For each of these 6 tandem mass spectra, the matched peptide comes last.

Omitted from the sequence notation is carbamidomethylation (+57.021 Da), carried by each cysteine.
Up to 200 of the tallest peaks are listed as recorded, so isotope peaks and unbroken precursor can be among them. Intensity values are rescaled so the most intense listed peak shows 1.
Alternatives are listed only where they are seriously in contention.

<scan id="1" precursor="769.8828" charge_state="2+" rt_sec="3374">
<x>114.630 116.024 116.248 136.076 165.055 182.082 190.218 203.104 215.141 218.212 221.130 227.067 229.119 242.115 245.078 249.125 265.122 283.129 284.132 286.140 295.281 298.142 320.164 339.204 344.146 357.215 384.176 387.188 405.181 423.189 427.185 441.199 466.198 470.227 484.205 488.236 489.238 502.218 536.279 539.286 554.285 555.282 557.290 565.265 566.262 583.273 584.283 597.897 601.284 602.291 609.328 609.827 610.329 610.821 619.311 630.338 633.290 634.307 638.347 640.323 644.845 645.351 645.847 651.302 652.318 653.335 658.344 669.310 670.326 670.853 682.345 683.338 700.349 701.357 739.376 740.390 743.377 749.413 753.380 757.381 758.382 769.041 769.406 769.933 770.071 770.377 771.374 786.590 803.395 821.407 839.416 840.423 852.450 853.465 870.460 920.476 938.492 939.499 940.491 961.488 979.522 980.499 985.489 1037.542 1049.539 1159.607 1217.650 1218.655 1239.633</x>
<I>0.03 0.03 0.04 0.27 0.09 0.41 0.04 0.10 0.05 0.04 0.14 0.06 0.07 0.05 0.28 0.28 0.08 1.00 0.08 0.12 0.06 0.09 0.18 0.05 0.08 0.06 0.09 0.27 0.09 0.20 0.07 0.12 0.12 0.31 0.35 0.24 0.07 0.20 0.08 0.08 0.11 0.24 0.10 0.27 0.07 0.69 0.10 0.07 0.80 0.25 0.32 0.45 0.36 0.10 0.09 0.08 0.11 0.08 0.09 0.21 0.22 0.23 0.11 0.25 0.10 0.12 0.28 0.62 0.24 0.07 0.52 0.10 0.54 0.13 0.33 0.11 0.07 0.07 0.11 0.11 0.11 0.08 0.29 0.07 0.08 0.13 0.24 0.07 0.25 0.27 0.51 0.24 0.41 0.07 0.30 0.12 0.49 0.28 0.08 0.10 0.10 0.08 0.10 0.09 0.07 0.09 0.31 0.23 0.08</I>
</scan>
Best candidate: EDVGTVVGIDLGTTY (99%)
Taxon: Homo sapiens | Neutral mass: 1537.751 Da
Matched peaks: immonium Y 136.08; y1 182.08; TT internal 203.10; b2-H2O 227.07; ID internal 229.12; b2 245.08; y2-H2O 265.12; y2 283.13; y2 M+1 284.13; GID internal 286.14; b3 344.15; VGTV internal 357.22; y3 384.18; DLGT internal 387.19; y4-H2O 423.19; y4 441.20; b5-H2O 484.21; b5 502.22; y5-H2O 536.28; y5 554.29; b6-H2O 583.27; b6 601.28; b6 M+1 602.29; y6-H2O 651.30; y6 669.31; b7-H2O 682.35; b7 700.35; b7 M+1 701.36; b8 757.38; b8 M+1 758.38; y8-H2O 821.41; y8 839.42; y8 M+1 840.42; b9-H2O 852.45; b9 870.46; y9-H2O 920.48; y9 938.49; y9 M+1 939.50; b10 985.49; y10 1037.54

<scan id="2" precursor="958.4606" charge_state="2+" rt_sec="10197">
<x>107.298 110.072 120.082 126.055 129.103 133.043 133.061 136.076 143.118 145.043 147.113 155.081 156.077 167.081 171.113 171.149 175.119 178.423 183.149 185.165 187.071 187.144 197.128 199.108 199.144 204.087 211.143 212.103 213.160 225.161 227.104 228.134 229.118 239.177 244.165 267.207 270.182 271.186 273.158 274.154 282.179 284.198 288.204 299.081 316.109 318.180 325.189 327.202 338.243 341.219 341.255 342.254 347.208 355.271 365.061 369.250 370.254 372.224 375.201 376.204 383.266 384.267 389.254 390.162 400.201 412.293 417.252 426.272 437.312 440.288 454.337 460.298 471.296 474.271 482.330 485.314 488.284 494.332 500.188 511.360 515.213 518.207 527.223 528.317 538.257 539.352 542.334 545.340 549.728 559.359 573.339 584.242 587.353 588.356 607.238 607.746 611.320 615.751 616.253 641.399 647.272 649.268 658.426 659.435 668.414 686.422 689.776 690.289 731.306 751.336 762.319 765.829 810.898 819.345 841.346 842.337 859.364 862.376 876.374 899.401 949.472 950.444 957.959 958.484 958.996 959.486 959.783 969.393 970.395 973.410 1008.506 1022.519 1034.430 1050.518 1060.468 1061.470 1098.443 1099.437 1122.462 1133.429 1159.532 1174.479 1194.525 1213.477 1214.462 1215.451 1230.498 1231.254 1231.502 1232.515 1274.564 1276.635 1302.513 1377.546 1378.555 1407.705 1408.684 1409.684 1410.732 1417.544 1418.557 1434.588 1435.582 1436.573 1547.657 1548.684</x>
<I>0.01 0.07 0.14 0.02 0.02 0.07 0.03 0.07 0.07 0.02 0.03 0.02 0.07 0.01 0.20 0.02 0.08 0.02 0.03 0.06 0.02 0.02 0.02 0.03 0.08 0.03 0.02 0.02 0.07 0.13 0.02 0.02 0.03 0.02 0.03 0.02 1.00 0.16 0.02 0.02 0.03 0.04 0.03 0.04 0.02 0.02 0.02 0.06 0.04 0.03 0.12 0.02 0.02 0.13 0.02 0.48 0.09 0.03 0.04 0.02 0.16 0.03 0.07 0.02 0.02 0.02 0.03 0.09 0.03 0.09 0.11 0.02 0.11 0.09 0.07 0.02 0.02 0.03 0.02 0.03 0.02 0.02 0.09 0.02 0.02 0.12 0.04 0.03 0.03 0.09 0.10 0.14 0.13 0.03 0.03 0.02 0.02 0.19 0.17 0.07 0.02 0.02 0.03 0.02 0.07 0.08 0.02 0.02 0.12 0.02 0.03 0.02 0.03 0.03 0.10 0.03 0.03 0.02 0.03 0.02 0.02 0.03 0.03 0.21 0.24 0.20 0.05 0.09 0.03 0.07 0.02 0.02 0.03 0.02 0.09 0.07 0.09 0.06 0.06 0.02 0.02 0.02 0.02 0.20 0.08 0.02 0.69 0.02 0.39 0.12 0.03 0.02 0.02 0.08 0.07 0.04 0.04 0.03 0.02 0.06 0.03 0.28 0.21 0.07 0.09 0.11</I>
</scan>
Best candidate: GLVVLGFPCNQFGHQEN (99%)
Taxon: Homo sapiens | Neutral mass: 1914.907 Da
Matched peaks: immonium H 110.07; immonium F 120.08; immonium C(cam) 133.04; y1 133.06; a2 143.12; b2 171.11; VV-CO internal 171.15; LV-CO internal 185.17; VV internal 199.14; LV internal 213.16; b3 270.18; b3 M+1 271.19; LGF internal 318.18; a4 341.26; b4 369.25; b4 M+1 370.25; y3 390.16; VLGF internal 417.25; a5 454.34; b5 482.33; PCNQ internal 500.19; a6 511.36; y4 527.22; b6 539.35; y5 584.24; y10-NH3 2+ 607.24; y10 2+ 615.75; y10 2+ M+1 616.25; a7 658.43; a7 M+1 659.44; b7-H2O 668.41; b7 686.42; y6 731.31; y13-NH3 2+ 765.83; y7-H2O 841.35; y7-NH3 842.34; y7 859.36; y8 973.41; y9 1133.43; y10-NH3 1213.48; y10 1230.50; y10 M+1 1231.50; y10 M+2 1232.52; y11 1377.55; y11 M+1 1378.56; y12-NH3 1417.54; y12-NH3 M+1 1418.56; y12 1434.59; y12 M+1 1435.58; y13 1547.66

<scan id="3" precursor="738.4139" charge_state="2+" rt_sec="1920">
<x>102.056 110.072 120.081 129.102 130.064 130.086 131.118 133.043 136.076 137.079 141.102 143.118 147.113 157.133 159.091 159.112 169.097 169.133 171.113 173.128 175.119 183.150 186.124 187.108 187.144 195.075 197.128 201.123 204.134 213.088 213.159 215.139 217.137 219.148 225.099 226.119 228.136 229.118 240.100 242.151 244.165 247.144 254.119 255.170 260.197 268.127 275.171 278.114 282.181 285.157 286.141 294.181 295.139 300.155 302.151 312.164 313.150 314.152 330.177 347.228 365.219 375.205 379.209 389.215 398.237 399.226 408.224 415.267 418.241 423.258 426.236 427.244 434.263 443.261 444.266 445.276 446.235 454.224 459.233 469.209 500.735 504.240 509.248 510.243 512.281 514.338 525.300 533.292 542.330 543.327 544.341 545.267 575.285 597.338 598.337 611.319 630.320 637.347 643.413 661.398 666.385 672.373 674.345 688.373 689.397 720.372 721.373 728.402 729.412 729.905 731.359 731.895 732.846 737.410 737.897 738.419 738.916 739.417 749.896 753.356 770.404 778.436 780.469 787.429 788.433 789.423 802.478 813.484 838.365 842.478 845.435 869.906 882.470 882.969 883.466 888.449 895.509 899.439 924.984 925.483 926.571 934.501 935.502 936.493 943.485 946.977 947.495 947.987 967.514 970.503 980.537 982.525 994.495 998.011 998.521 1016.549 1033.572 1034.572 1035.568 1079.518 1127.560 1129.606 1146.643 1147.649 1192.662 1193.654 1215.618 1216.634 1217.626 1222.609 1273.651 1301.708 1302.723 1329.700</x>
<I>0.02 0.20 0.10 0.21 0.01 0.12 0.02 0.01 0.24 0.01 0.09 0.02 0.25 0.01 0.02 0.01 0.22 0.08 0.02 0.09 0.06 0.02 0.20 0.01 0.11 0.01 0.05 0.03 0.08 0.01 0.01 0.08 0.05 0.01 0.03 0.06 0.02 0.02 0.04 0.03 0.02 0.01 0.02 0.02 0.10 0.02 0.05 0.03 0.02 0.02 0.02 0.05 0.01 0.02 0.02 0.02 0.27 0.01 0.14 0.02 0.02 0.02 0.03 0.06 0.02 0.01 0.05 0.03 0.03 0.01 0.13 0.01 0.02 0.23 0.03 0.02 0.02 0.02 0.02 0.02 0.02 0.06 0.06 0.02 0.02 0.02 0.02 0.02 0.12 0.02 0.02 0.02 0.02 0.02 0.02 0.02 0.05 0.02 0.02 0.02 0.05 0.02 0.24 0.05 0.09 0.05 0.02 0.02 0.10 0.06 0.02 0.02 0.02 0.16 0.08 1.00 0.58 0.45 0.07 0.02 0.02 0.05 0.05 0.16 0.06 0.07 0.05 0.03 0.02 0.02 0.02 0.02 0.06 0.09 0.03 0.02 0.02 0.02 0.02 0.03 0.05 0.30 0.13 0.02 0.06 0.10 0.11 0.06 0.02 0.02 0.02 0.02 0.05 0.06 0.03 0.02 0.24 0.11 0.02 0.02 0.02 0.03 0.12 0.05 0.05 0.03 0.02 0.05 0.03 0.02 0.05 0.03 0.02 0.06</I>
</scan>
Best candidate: (carb)-TGKLVFLGLDNAGK (99%)
Taxon: Homo sapiens | Neutral mass: 1474.813 Da
Matched peaks: immonium F 120.08; y1-H2O 129.10; y1-NH3 130.09; LG-CO internal 143.12; y1 147.11; LG internal 171.11; y2-H2O 186.12; y2-NH3 187.11; LD-CO internal 201.12; y2 204.13; LV internal 213.16; VF-CO internal 219.15; LD internal 229.12; VF internal 247.14; y3 275.17; GLD internal 286.14; b3-H2O 312.16; b3-NH3 313.15; b3-NH3 M+1 314.15; b3 330.18; y4 389.22; LGLD internal 399.23; a4 415.27; b4-NH3 426.24; b4 443.26; b4 M+1 444.27; y9-NH3 2+ 459.23; y5 504.24; a5 514.34; b5-NH3 525.30; b5 542.33; a6 661.40; y13 2+ 666.39; b6-NH3 672.37; y7 674.35; b6 689.40; precursor-H2O 2+ 729.41; precursor-NH3 2+ 729.91; y8-NH3 770.40; y8 787.43; y8 M+1 788.43; b7 802.48; b8-NH3 842.48; y9 934.50; y9 M+1 935.50; y10-NH3 1016.55; y10 1033.57; y10 M+1 1034.57; y10 M+2 1035.57; y11 1146.64; y11 M+1 1147.65; b13 1329.70

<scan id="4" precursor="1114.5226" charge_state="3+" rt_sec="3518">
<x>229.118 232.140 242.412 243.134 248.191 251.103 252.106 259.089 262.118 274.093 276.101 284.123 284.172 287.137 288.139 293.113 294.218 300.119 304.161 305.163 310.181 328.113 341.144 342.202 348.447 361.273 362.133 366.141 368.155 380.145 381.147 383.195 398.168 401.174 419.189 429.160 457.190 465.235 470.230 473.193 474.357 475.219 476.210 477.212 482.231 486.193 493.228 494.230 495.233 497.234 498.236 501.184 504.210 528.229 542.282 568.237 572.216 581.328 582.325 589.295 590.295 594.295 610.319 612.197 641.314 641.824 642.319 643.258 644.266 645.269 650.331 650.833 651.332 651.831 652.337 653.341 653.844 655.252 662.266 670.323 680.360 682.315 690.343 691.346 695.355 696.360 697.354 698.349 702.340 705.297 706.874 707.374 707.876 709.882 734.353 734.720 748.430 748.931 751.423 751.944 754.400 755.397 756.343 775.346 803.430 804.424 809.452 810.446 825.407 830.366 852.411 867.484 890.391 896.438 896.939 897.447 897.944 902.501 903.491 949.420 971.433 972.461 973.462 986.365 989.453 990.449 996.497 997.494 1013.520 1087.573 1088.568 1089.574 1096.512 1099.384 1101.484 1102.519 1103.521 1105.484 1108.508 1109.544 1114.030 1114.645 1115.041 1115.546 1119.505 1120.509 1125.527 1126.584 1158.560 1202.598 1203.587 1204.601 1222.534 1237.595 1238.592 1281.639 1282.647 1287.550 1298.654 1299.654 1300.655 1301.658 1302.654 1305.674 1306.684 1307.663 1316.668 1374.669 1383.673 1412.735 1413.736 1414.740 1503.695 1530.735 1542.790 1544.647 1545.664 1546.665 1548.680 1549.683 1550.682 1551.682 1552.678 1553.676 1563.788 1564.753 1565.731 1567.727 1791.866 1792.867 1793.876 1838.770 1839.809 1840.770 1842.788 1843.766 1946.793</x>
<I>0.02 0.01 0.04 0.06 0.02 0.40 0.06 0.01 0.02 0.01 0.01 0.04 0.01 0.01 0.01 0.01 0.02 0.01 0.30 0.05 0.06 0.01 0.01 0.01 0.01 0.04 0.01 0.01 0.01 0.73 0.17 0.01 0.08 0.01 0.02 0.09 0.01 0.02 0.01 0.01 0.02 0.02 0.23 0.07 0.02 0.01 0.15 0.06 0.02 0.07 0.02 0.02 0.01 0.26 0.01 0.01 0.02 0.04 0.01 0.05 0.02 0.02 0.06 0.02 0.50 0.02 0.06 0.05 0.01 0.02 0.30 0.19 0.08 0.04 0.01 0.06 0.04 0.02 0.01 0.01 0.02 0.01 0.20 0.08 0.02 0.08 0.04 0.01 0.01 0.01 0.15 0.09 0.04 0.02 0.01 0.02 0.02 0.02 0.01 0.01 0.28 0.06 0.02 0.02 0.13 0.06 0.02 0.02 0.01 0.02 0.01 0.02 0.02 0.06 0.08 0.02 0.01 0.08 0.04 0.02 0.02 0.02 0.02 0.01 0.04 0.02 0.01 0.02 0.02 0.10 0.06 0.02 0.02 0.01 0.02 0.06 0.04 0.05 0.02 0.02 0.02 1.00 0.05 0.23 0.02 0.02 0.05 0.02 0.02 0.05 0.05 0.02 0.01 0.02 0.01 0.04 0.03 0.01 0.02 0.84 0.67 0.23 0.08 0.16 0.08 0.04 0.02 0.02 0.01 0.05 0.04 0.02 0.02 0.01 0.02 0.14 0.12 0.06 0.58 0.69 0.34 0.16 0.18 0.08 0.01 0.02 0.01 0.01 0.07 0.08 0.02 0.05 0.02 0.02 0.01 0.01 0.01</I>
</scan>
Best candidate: EQEMATAASSSSLEKSYELPDGQVITIGN(deam)ER (90%)
Neutral mass: 3340.546 Da
Matched peaks: y2-NH3 287.14; y2 304.16; y2 M+1 305.16; SYE-H2O internal 362.13; SYE internal 380.15; SYE internal M+1 381.15; LPDG internal 383.20; PDGQ internal 398.17; y3-H2O 401.17; y3 419.19; y4 476.21; y4 M+1 477.21; SYEL internal 493.23; SYEL internal M+1 494.23; SYEL internal M+2 495.23; PDGQV internal 497.23; PDGQV internal M+1 498.24; y5 589.30; y5 M+1 590.30; PDGQVI internal 610.32; y12-NH3 2+ 641.82; y12 2+ 650.33; y12 2+ M+1 650.83; y12 2+ M+2 651.33; y12 2+ M+3 651.83; y6 690.34; y6 M+1 691.35; y13 2+ 706.87; y13 2+ M+1 707.37; y13 2+ M+2 707.88; y7 803.43; y16 2+ 896.44; y16 2+ M+1 896.94; y16 2+ M+2 897.45; y16 2+ M+3 897.94; y8 902.50; y9-NH3 1013.52; y10 1087.57; y10 M+1 1088.57; y10 M+2 1089.57; b21-NH3 2+ 1119.51; y11 1202.60; y22-NH3 2+ 1203.59; y12-H2O 1281.64; y12-H2O M+1 1282.65; y12 1299.65; y12 M+1 1300.66; y12 M+2 1301.66; y12 M+3 1302.65; y13 1412.74; y13 M+1 1413.74; y13 M+2 1414.74; y16 1791.87; y16 M+1 1792.87; y16 M+2 1793.88

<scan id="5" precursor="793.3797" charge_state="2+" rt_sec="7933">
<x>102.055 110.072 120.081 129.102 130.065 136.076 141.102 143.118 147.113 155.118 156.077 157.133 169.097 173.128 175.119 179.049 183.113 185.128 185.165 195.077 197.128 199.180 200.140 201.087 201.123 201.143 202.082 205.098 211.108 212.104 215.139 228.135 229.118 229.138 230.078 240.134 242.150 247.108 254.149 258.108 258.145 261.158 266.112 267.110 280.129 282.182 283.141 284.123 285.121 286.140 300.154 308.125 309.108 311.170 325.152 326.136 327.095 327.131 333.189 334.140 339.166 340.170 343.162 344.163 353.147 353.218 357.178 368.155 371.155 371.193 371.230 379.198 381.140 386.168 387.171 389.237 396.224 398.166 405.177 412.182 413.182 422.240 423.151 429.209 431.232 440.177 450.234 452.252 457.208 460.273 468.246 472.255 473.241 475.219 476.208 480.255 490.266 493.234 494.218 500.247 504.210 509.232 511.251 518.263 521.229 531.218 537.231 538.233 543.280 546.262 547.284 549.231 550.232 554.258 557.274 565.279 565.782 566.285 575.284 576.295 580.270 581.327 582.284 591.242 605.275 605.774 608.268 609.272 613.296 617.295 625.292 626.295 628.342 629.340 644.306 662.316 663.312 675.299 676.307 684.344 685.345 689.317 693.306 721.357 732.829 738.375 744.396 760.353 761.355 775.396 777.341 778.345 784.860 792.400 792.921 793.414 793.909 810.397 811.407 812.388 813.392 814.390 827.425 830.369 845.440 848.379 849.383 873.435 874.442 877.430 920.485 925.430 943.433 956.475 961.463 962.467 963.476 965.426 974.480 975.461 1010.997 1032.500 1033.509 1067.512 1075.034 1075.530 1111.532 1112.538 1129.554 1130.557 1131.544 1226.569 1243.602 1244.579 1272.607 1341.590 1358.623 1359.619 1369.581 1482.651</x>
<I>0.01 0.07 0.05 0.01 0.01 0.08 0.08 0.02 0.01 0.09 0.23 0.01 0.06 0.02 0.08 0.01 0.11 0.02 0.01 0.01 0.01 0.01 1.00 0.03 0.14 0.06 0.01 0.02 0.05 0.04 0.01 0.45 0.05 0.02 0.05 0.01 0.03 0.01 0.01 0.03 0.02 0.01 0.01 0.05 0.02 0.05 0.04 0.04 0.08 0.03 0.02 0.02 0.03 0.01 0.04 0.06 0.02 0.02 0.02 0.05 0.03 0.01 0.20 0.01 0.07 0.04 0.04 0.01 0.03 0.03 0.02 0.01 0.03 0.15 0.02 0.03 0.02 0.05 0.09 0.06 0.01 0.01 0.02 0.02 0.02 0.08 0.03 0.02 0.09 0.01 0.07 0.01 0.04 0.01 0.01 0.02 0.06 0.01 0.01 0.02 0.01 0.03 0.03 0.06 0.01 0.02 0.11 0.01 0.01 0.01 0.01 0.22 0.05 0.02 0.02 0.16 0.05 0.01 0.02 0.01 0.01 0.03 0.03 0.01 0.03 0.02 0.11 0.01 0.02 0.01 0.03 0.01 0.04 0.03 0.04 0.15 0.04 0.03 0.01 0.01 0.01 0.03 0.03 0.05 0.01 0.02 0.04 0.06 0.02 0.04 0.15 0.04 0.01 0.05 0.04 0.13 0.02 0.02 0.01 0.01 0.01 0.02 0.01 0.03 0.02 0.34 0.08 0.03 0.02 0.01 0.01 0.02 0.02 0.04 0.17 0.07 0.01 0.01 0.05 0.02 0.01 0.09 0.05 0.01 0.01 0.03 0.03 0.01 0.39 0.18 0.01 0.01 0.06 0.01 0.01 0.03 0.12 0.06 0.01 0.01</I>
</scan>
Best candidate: NIDNPALADIYTEH (99%)
Taxon: Homo sapiens | Neutral mass: 1584.745 Da
Matched peaks: immonium E 102.06; immonium H 110.07; immonium Y 136.08; PA-CO internal 141.10; y1 156.08; AL-CO internal 157.13; PA internal 169.10; AL internal 185.13; a2 200.14; ID-CO internal 201.12; a2 M+1 201.14; DN-CO internal 202.08; b2-NH3 211.11; NP internal 212.10; b2 228.14; ID internal 229.12; b2 M+1 229.14; DN internal 230.08; y2-H2O 267.11; PAL internal 282.18; NPA internal 283.14; y2 285.12; LAD internal 300.15; b3-H2O 325.15; b3-NH3 326.14; DNP internal 327.13; b3 343.16; b3 M+1 344.16; PALA internal 353.22; y3-H2O 368.16; ALAD internal 371.19; y3 386.17; y3 M+1 387.17; NPAL internal 396.22; DNPA internal 398.17; a4 429.21; b4-NH3 440.18; b4 457.21; PALAD internal 468.25; y4-H2O 531.22; b5-NH3 537.23; b5-NH3 M+1 538.23; y4 549.23; y4 M+1 550.23; b5 554.26; y10 2+ 565.28; y10 2+ M+1 565.78; y10 2+ M+2 566.29; PALADI internal 581.33; b6-NH3 608.27; b6-NH3 M+1 609.27; y11-H2O 2+ 613.30; b6 625.29; b6 M+1 626.30; y5-H2O 644.31; y5 662.32; b7-NH3 721.36; b7 738.38; y6 777.34; y6 M+1 778.35; precursor-NH3 2+ 784.86; y7-H2O 830.37; y7 848.38; y7 M+1 849.38; y8 961.46; y8 M+1 962.47; y8 M+2 963.48; y9 1032.50; y9 M+1 1033.51; y10 1129.55; y10 M+1 1130.56; y11-NH3 1226.57; y11 1243.60; y12-NH3 1341.59; y12 1358.62; y12 M+1 1359.62

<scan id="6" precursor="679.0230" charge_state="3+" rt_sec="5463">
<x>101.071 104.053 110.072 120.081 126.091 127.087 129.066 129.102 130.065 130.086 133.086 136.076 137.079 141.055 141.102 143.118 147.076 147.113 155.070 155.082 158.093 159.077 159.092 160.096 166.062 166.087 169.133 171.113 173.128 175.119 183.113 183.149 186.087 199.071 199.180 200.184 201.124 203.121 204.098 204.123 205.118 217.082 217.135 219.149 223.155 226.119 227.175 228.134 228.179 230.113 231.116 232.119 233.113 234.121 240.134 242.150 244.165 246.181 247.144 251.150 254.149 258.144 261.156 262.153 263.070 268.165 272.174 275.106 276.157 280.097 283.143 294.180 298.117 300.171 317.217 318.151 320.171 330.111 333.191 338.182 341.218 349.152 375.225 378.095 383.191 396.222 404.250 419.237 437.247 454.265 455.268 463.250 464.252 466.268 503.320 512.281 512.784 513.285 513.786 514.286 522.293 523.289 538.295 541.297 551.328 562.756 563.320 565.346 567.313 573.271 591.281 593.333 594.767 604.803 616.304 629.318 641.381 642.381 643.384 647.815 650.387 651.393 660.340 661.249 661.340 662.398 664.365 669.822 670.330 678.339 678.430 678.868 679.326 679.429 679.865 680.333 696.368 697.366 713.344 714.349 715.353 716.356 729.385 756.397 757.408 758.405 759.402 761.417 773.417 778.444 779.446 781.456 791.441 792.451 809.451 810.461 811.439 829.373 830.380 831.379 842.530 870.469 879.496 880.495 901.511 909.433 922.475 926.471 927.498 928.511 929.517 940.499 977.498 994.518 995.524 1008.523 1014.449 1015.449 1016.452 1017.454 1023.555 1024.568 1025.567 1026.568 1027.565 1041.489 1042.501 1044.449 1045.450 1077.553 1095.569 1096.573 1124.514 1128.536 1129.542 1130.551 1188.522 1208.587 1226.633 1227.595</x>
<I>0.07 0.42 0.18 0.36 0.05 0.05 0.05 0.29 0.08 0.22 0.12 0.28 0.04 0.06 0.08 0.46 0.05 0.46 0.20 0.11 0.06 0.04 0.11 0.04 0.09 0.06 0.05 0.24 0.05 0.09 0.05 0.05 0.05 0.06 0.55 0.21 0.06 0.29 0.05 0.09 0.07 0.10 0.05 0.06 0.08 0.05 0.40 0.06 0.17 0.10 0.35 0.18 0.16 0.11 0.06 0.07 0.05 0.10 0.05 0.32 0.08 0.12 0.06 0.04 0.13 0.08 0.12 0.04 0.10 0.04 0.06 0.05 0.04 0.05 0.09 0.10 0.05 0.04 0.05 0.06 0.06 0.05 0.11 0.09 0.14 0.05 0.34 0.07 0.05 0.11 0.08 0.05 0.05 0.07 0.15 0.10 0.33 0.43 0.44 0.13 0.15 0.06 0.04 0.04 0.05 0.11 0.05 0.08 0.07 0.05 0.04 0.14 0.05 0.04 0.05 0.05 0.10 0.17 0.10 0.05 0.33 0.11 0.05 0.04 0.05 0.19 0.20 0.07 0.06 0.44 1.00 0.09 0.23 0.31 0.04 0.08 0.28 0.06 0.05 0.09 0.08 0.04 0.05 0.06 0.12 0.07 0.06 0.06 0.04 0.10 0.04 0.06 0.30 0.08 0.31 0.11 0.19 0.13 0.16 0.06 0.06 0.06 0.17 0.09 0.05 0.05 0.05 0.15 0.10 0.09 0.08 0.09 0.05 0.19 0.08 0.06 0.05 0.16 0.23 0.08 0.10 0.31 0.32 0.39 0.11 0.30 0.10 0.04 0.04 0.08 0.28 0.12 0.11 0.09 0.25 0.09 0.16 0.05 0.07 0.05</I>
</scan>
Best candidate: LHSVTGTLMTDTQFVSAVK (99%)
Taxon: Homo sapiens | Neutral mass: 2034.047 Da
Matched peaks: immonium Q 101.07; immonium M 104.05; immonium H 110.07; immonium F 120.08; y1-H2O 129.10; y1-NH3 130.09; y1 147.11; a2 223.16; VTG-H2O internal 240.13; y2 246.18; b2 251.15; VTG internal 258.14; y3 317.22; b3-H2O 320.17; b3 338.18; b8-H2O 2+ 396.22; y4 404.25; b4-H2O 419.24; b4 437.25; y5 503.32; b5 538.30; y11-H2O 2+ 604.80; y6 650.39; y6 M+1 651.39; y12-H2O 2+ 661.34; b7 696.37; b7 M+1 697.37; y7-NH3 761.42; y7 778.44; y7 M+1 779.45; a8 781.46; b8-H2O 791.44; b8-H2O M+1 792.45; b8 809.45; b8 M+1 810.46; y8 879.50; y8 M+1 880.50; b9-H2O 922.48; b9 940.50; y9-NH3 977.50; y9 994.52; y9 M+1 995.52; y10-H2O 1077.55; y10 1095.57; y10 M+1 1096.57; y11-H2O 1208.59

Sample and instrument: organism=Homo sapiens. Dissociation method: HCD.